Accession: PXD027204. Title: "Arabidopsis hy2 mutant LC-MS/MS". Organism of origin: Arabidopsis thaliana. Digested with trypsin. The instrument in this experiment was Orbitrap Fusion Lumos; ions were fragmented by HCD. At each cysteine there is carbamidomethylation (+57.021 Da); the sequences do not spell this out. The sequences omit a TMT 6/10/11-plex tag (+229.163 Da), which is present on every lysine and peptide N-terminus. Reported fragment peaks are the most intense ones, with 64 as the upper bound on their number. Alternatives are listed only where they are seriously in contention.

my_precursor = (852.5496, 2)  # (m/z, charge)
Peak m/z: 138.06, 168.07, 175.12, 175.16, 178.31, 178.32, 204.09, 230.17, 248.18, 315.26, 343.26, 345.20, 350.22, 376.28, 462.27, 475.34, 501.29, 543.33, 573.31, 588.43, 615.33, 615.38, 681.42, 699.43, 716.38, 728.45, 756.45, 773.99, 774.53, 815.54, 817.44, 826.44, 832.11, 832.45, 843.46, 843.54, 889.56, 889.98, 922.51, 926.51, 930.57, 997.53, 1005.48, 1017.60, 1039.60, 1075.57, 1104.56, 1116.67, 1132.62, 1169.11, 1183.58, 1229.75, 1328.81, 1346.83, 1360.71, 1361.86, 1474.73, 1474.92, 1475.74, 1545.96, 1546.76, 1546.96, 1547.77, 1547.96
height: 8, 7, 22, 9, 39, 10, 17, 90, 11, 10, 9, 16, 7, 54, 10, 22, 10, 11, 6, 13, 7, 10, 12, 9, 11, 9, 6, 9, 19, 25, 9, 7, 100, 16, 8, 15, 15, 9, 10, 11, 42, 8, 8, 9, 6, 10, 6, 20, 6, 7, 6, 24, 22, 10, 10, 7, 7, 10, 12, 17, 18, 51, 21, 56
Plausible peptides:
1. IKDDSVLVK (99%)
Mods: only the fixed ones; Bond coverage: 7 of 8; Cleavage: one end was not made by the enzyme
Fragment matches: 230.17 intact tag, 315.26 a1, 343.26 b1, 376.28 y1, 475.34 y2, 588.43 y3, 615.38 b7(2+), 681.42 y8(2+), 774.53 y5, 815.54 b3, 843.54 precursor-18(2+), 889.56 y6, 930.57 b4, 1017.60 b5, 1116.67 b6, 1229.75 b7, 1328.81 b8